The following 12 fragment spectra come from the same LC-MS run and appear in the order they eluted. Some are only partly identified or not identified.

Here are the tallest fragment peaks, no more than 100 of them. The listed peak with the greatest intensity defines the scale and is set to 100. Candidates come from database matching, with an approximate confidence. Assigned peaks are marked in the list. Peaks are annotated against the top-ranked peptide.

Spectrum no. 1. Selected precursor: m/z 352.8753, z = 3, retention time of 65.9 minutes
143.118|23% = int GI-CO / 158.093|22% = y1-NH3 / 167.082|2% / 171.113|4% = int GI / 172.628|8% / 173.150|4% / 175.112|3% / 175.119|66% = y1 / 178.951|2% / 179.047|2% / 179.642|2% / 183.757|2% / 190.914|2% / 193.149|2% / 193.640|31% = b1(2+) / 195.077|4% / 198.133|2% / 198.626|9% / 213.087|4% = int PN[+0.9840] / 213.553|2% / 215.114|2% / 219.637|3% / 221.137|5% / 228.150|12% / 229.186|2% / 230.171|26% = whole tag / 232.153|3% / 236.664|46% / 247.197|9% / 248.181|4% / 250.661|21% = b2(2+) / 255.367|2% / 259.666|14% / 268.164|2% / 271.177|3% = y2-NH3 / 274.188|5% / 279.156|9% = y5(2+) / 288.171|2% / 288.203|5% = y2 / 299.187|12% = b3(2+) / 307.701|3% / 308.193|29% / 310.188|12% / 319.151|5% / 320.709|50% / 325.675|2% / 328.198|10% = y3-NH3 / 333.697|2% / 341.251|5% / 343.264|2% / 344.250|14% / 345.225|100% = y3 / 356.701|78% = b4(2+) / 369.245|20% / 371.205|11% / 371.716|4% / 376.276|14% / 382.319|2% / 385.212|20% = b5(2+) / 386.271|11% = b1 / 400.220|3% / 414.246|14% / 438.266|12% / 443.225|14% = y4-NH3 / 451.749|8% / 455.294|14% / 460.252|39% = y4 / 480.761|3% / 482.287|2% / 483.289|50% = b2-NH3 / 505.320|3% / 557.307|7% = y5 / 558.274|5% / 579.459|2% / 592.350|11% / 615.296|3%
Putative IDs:
* [+229.1629]-RNPN[+0.9840]GIR 99%
Calculated mass: 1055.6039 Da | Matched intensity: 57% | Neutral mass: 1055.604 Da | Residues whose order the peaks leave open: none

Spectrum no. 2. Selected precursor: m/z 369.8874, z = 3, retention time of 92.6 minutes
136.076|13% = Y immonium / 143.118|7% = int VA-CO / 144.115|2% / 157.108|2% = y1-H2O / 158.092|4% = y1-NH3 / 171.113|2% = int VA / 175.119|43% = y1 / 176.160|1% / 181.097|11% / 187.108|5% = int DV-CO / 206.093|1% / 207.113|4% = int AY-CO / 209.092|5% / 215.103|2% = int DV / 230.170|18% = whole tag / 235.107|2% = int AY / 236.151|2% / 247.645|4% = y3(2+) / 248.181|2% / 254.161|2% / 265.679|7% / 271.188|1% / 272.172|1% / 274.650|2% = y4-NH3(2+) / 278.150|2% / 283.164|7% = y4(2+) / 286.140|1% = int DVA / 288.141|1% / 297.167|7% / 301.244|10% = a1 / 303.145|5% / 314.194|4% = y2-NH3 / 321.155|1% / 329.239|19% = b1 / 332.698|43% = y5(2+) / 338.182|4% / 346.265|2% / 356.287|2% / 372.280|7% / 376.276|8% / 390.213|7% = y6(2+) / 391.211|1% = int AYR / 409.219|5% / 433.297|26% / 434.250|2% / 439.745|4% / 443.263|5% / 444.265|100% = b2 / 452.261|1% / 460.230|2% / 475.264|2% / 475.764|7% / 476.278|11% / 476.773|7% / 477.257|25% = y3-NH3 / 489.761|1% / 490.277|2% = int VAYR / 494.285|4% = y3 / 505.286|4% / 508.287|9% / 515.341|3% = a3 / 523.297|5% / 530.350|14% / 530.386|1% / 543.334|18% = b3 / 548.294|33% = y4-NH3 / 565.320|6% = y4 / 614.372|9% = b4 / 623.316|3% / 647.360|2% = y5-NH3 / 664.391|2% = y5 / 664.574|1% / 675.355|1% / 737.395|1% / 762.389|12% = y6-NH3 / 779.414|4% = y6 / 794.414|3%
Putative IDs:
* [+229.1629]-VDVAYRR 95%
Calculated mass: 1106.6399 Da | Matched intensity: 69% | Neutral mass: 1106.640 Da | Residues whose order the peaks leave open: Y5-R6

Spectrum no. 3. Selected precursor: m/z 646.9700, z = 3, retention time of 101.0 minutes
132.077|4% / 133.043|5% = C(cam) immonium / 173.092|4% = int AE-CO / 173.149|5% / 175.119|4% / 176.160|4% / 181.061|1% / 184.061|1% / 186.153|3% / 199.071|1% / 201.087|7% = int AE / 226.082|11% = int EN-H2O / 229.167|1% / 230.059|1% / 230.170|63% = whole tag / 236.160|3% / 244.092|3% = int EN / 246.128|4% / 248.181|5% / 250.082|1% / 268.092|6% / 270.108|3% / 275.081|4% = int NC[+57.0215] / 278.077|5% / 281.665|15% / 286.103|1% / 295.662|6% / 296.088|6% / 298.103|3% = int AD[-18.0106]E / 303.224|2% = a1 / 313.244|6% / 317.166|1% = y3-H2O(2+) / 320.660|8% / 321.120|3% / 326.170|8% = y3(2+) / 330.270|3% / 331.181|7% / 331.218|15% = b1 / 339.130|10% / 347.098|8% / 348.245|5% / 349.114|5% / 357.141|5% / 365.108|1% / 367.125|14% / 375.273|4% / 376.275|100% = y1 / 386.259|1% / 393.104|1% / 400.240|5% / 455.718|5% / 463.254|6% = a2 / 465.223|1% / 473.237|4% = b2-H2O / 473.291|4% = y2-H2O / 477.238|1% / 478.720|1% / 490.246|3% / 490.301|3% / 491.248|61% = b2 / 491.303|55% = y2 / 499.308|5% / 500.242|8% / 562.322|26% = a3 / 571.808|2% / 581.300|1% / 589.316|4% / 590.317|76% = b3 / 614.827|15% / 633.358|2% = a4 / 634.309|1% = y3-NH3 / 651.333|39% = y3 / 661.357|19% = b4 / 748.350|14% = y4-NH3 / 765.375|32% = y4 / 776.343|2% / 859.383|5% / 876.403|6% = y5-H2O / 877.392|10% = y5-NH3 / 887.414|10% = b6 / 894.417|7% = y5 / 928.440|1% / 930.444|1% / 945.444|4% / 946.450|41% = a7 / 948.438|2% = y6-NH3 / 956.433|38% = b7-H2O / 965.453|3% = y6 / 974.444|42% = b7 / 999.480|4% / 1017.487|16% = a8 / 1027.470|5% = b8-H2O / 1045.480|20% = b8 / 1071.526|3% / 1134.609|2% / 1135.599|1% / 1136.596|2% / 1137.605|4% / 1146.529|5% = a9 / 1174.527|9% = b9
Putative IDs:
* [+229.1629]-TC[+57.0215]VAD[-18.0106]ESAENC[+57.0215]DK[+229.1629] 45%
* [+229.1629]-TC[+57.0215]VADE[-18.0106]SAENC[+57.0215]DK[+229.1629] 35%
* anything else 20%
These differ only in where the modification sits.
Neutral mass: 1937.888 Da

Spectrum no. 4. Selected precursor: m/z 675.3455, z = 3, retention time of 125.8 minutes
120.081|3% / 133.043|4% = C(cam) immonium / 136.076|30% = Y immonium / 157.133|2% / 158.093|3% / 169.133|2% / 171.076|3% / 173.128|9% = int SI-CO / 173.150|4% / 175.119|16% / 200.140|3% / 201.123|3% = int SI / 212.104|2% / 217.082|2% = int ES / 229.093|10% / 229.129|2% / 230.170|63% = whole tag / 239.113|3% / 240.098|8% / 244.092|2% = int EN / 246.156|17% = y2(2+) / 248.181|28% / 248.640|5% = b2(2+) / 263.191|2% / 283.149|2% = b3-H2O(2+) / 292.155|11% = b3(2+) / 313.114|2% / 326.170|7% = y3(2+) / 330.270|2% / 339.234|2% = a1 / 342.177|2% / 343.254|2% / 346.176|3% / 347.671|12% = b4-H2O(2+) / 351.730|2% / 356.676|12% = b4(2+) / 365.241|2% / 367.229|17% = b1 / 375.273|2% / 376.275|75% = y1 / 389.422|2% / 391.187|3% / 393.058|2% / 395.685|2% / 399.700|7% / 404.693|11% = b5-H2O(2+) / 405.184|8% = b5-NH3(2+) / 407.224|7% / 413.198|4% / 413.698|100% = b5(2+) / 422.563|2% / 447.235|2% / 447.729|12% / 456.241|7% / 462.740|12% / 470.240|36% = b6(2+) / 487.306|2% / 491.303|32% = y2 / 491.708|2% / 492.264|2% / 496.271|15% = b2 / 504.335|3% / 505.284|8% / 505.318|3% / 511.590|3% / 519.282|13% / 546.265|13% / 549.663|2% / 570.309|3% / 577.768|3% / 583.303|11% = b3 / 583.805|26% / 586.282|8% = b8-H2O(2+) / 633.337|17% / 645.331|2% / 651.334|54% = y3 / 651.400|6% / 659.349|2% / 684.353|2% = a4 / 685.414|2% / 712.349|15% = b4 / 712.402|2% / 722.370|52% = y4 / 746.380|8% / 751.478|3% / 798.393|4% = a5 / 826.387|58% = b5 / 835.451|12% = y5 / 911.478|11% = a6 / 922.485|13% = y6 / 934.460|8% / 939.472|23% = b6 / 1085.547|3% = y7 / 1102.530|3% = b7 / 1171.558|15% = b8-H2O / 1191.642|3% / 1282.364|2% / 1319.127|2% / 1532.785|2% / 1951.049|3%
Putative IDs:
* [+229.1629]-HESENLYSIAC[+57.0215]DK[+229.1629] 99%
Calculated mass: 2023.0086 Da | Matched intensity: 70% | Neutral mass: 2023.015 Da | Residues whose order the peaks leave open: none

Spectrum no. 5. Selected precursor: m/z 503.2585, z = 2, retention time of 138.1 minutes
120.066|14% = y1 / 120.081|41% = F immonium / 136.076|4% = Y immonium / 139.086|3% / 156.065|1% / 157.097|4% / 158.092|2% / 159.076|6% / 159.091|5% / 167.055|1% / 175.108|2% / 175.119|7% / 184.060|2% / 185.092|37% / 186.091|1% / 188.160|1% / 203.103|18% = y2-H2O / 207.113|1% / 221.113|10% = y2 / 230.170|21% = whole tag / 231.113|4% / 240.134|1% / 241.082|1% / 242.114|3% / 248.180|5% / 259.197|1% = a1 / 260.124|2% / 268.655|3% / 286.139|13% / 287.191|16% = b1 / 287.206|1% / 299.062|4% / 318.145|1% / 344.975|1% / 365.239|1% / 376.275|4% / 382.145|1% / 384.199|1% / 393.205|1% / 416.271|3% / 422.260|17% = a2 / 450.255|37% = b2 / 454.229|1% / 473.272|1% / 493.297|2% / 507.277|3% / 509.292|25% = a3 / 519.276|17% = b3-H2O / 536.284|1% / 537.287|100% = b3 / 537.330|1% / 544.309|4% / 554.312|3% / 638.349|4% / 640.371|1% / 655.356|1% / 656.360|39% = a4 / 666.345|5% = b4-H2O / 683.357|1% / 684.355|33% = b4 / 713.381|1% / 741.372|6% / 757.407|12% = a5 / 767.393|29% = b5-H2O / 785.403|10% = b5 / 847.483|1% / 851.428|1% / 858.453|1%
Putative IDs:
* [+229.1629]-GYSFTTT 98%
Calculated mass: 1004.5018 Da | Matched intensity: 73% | Neutral mass: 1004.502 Da | Residues whose order the peaks leave open: none

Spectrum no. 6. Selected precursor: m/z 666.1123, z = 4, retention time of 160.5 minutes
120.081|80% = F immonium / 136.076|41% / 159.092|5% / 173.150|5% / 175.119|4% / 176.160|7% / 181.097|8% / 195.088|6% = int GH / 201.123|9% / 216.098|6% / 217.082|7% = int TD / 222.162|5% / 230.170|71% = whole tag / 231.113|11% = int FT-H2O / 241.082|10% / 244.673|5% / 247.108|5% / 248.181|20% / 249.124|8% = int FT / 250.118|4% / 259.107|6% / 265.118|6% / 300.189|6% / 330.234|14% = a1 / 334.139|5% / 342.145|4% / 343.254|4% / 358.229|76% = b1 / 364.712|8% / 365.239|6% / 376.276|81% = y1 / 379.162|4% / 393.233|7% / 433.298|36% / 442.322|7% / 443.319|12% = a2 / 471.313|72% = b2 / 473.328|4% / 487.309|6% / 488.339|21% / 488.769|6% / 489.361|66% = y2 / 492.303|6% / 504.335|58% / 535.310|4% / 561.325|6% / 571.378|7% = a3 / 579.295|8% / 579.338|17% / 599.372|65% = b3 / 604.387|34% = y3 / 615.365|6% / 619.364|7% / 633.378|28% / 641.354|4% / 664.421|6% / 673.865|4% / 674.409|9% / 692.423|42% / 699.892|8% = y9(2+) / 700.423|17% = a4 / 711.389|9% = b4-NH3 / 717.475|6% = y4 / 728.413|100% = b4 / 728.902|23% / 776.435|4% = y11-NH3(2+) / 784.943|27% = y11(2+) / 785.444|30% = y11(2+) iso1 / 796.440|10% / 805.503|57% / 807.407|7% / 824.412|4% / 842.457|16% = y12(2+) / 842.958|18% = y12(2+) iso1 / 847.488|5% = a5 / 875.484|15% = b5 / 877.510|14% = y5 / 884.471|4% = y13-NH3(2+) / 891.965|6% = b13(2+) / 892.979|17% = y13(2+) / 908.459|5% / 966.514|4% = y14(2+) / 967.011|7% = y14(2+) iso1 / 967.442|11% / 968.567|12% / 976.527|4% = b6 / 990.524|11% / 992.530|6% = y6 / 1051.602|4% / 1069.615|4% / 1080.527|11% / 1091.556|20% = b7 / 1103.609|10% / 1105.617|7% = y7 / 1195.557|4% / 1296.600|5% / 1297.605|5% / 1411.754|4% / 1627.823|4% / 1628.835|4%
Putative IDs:
* [+229.1629]-QLQEFTDLGHRLDC[+57.0215]LDLK[+229.1629] via the M+2 peak 99%
Calculated mass: 2658.4205 Da | Matched intensity: 59% | Neutral mass: 2660.420 Da (M+2 peak) | Residues whose order the peaks leave open: L8-G9, H10-R11

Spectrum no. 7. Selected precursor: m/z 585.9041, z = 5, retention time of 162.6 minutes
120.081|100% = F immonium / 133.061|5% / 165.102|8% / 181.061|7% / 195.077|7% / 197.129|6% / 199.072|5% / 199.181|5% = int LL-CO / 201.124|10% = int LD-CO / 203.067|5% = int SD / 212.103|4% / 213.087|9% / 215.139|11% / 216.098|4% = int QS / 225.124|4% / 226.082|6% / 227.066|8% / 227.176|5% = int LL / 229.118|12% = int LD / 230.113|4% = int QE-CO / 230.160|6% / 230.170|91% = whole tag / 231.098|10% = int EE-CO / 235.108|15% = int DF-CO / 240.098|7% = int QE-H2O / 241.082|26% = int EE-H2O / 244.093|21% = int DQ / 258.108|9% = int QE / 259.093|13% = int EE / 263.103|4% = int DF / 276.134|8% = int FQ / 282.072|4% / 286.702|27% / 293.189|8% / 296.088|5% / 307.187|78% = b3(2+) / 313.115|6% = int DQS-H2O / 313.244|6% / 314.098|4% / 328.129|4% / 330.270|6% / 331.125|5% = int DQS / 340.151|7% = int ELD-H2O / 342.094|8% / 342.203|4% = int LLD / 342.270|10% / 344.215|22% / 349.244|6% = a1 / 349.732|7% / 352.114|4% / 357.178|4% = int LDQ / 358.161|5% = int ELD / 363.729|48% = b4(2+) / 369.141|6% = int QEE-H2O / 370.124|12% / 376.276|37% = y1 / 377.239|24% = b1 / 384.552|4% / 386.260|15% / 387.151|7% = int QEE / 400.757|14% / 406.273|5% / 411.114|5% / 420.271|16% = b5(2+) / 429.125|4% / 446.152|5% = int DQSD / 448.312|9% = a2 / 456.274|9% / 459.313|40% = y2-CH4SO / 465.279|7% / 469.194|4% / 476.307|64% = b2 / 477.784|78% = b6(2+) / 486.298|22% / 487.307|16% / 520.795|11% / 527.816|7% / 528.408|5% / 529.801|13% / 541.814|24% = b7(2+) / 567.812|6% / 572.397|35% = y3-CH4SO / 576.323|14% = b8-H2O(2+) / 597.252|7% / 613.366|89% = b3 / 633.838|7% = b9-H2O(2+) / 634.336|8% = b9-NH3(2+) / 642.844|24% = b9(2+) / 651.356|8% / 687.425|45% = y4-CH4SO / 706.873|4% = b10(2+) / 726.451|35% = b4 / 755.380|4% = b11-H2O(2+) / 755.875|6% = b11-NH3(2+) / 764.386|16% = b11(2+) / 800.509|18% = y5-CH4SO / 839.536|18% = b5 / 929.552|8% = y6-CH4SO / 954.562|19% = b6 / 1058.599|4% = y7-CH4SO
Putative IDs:
* [+229.1629]-FVHLLDQSDQDFQEELDLM[+15.9949]K[+229.1629] via the M+1 peak 98%
Calculated mass: 2923.4679 Da | Matched intensity: 76% | Neutral mass: 2924.484 Da (M+1 peak) | Residues whose order the peaks leave open: S8-D9, F12-M19

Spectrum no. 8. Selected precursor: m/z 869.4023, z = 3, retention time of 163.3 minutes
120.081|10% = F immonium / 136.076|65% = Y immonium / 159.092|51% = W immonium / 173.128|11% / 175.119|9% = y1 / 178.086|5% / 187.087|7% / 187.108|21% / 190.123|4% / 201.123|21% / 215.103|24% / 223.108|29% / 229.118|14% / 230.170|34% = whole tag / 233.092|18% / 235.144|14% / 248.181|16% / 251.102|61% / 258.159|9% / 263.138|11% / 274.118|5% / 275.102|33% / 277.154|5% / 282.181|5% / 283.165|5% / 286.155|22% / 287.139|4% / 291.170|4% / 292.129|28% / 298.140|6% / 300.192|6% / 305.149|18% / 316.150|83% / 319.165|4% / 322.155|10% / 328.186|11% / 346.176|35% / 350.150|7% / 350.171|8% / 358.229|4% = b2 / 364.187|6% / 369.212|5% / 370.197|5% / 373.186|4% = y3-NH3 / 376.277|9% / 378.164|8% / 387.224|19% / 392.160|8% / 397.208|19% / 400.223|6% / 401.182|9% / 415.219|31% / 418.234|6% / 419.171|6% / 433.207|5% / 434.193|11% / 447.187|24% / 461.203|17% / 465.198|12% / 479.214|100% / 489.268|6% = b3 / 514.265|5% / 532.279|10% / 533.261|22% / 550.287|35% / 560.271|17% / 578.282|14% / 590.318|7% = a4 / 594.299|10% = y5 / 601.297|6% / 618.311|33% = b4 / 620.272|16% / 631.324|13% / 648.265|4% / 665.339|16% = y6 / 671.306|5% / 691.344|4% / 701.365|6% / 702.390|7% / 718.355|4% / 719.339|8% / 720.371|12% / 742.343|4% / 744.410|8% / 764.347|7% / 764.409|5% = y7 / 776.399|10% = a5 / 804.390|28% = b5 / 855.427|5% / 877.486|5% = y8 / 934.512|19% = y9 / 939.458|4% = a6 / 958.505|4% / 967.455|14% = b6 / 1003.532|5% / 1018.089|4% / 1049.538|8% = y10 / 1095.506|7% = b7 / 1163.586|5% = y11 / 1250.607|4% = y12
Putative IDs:
* [+229.1629]-AGMEWYQTC[+57.0215]SNN[+0.9840]GLVAGFQSR 98%
Calculated mass: 2605.1892 Da | Matched intensity: 25% | Neutral mass: 2605.185 Da | Residues whose order the peaks leave open: A1-G2, T8-C9, G17-S20

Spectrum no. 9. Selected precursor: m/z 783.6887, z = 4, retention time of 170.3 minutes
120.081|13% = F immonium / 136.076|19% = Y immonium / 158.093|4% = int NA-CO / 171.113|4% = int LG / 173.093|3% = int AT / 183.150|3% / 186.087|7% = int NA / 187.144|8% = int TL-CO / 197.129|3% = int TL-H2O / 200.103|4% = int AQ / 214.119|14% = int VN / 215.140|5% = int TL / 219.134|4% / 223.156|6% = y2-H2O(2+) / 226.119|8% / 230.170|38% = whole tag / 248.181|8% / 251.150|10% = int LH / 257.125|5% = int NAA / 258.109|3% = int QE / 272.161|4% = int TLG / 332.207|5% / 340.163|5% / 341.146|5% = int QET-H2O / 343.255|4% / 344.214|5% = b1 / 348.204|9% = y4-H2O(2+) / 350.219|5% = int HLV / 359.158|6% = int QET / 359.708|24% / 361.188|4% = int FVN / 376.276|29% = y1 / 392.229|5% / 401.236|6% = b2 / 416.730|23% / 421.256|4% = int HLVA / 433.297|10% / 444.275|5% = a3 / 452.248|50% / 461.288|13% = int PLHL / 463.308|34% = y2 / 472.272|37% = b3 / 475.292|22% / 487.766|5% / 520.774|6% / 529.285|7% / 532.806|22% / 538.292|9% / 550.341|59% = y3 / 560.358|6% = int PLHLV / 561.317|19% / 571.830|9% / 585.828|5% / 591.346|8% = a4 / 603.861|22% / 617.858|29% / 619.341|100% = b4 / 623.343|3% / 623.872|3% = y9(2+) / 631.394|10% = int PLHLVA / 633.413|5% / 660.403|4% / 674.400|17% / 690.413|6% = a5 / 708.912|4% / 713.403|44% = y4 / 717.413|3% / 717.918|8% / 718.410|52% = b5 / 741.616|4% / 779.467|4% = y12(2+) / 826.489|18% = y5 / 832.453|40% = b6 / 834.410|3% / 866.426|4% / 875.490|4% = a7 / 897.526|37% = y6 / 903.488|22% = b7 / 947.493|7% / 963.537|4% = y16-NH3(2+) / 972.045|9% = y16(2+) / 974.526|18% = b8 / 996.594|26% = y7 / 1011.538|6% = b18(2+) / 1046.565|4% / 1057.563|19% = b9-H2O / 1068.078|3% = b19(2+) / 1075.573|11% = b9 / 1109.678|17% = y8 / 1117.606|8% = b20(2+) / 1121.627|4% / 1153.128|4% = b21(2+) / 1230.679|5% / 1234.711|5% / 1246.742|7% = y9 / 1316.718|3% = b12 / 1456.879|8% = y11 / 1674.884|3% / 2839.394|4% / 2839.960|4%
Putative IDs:
* [+229.1629]-NGAFVNAATLGAQETPLHLVALYSSK[+229.1629] via the M+1 peak 99%
Calculated mass: 3129.7228 Da | Matched intensity: 69% | Neutral mass: 3130.726 Da (M+1 peak) | Residues whose order the peaks leave open: G11-A12, Q13-E14, P16-L17

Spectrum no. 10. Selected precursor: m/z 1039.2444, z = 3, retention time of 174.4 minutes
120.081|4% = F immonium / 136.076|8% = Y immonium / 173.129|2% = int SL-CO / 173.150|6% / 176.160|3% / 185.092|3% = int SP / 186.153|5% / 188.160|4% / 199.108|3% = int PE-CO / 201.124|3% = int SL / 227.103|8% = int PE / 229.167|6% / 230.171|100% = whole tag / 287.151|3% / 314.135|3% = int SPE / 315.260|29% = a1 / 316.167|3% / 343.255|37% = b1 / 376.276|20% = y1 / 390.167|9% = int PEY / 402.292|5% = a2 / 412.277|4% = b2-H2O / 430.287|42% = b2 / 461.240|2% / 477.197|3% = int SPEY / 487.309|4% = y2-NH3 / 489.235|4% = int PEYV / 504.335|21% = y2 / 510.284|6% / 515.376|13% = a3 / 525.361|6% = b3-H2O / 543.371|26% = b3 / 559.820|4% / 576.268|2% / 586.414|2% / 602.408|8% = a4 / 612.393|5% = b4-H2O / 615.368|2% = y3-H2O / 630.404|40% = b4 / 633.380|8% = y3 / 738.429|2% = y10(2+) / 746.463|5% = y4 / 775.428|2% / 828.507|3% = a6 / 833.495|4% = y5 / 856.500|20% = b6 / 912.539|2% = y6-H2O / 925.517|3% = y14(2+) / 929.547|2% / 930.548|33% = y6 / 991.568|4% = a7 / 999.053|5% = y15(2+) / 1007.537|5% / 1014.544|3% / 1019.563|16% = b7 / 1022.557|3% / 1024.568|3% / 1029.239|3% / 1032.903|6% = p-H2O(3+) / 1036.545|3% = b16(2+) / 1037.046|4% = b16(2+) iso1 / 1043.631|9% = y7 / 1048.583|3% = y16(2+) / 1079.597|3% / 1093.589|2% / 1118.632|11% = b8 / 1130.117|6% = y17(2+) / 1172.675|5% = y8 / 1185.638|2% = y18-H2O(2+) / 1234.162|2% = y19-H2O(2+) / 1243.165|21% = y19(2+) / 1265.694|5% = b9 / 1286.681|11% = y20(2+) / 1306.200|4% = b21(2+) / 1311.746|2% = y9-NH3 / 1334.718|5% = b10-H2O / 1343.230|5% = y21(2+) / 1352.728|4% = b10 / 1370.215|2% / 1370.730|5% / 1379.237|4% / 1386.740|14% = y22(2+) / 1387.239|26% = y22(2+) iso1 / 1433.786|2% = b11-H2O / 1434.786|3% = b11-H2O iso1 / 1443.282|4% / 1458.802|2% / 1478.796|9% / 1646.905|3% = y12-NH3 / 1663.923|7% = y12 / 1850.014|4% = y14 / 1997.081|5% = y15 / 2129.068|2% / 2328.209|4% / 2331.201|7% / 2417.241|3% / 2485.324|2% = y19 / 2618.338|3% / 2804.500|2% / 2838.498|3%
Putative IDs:
* [+229.1629]-ISLSPEYVFSVSTFRELPSLEQK[+229.1629] via the M+1 peak 99%
Calculated mass: 3113.7054 Da | Matched intensity: 85% | Neutral mass: 3114.711 Da (M+1 peak) | Residues whose order the peaks leave open: P5-E6, S12-T13, F14-R15

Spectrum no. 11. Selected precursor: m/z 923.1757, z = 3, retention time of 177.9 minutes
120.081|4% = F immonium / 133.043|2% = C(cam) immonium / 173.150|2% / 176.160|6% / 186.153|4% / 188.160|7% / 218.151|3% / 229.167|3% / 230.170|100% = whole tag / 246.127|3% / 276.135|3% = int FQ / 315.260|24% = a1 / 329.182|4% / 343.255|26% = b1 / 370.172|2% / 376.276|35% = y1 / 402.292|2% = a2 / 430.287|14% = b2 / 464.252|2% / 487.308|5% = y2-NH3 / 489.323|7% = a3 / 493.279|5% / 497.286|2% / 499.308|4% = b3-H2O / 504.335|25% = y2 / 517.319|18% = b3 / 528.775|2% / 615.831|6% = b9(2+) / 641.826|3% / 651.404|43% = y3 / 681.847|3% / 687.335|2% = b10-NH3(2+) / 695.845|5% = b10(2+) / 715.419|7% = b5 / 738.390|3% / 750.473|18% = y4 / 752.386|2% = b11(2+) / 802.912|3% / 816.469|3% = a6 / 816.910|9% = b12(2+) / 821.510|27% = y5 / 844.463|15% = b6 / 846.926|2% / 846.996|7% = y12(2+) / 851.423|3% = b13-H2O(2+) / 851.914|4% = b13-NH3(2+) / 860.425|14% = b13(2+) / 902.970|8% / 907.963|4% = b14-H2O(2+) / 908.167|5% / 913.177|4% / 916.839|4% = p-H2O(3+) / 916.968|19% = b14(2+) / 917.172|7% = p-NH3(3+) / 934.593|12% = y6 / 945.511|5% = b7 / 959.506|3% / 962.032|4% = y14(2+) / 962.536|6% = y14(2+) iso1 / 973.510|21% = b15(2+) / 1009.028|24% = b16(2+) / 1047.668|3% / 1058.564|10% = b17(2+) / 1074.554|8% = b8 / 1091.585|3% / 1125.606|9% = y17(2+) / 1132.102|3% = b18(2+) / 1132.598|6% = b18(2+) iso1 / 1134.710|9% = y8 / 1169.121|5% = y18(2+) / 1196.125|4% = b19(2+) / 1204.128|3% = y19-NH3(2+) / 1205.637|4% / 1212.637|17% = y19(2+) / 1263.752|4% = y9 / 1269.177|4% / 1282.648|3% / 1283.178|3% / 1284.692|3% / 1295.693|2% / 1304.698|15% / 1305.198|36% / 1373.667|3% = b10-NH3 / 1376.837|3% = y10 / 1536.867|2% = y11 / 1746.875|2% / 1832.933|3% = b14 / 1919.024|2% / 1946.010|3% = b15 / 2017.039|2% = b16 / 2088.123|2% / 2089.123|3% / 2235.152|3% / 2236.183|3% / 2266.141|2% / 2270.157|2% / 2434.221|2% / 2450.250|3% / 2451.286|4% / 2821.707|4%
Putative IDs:
* [+229.1629]-ISSPTETERC[+57.0215]IESLIAVFQK[+229.1629] via the M+1 peak 99%
Calculated mass: 2765.5039 Da | Matched intensity: 77% | Neutral mass: 2766.505 Da (M+1 peak) | Residues whose order the peaks leave open: P4-T5

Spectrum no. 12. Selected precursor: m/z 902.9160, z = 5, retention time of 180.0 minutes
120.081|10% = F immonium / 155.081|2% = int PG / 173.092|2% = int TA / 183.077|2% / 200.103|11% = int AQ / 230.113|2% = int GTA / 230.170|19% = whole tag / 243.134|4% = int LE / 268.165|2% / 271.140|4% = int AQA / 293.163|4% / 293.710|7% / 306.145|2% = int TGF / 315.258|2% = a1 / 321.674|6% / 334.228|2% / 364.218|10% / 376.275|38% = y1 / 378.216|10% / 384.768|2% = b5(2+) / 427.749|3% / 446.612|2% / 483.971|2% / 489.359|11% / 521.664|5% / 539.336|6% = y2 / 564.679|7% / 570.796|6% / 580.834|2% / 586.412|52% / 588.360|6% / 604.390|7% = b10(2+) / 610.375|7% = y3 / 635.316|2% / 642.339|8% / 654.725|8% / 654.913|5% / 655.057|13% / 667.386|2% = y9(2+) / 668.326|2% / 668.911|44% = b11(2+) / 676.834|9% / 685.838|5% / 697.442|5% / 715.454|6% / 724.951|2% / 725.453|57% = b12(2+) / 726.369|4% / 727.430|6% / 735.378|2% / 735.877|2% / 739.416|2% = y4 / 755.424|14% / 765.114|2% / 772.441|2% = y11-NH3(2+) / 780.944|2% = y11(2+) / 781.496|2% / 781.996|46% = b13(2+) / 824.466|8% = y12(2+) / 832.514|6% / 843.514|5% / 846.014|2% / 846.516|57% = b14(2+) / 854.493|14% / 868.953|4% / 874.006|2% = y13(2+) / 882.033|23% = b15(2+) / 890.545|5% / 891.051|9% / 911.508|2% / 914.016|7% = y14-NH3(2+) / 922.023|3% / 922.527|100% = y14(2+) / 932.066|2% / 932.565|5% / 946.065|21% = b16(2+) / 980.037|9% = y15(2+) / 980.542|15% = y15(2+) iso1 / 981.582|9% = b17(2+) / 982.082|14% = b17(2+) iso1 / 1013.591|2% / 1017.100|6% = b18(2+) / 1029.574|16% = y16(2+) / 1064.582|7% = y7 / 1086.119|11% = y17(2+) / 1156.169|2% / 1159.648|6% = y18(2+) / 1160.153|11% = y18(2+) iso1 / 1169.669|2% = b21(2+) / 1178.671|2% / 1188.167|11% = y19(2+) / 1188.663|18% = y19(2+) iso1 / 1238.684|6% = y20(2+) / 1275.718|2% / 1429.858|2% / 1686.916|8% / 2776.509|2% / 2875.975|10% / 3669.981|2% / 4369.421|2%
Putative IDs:
* [+229.1629]-IGLVRPGTALELLEAQAATGFIVDPVSNLRLPVEEAYK[+229.1629] via the M+2 peak 99%
Calculated mass: 4507.5460 Da | Matched intensity: 66% | Neutral mass: 4509.544 Da (M+2 peak) | Residues whose order the peaks leave open: I1-R5, P6-L10, N28-L29, R30-L31, P32-E34

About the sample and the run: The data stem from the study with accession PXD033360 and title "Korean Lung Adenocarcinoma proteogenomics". Sample origin: Homo sapiens. Recorded for this sample: material: lung tissue; clinical group: never-smoker lung adenocarcinoma without EGFR or ALK alteration; extract: tryptic peptides, high-pH reversed-phase fraction, global proteome; fraction: 18. Enzymatic digestion was performed using trypsin. Run on Q Exactive, fragmented with HCD.